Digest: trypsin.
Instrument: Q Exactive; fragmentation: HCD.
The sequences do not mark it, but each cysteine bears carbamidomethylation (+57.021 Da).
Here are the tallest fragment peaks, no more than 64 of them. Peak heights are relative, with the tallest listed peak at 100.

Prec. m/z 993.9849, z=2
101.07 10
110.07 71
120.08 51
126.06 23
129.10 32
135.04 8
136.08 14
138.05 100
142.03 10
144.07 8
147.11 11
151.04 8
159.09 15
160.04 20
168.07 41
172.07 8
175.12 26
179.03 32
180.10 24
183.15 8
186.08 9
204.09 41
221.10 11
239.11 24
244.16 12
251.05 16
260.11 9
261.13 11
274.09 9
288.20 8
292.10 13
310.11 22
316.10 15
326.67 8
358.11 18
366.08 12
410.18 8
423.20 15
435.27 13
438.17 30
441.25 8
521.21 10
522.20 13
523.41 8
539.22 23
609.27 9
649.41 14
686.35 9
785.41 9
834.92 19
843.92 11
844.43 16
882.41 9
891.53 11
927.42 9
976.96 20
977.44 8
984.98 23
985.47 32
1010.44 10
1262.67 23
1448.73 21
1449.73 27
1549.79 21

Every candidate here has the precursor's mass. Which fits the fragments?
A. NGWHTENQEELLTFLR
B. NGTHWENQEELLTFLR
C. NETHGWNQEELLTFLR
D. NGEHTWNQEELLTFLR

Choose D, NGEHTWNQEELLTFLR. The b and y ions that match come to 7 for A, 8 for B, 8 for C and 12 for D.

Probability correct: 99%
Peak assignments: 175.12 y1 | 288.20 y2 | 435.27 y3 | 649.41 y5 | 891.53 y7 | 1262.67 y10 | 1448.73 y11 | 1549.79 y12 | 843.92 y13 2+ | 172.07 b2 | 438.17 b4 | 539.22 b5 | 834.92 y13-H2O 2+ | 521.21 b5-H2O | 522.20 b5-NH3 | 410.18 a4 | 984.98 precursor-H2O 2+ | 985.47 precursor-NH3 2+ | 101.07 imm Q | 110.07 imm H | 120.08 imm F | 159.09 imm W | 844.43 y13 2+ isotope | 1449.73 y11 isotope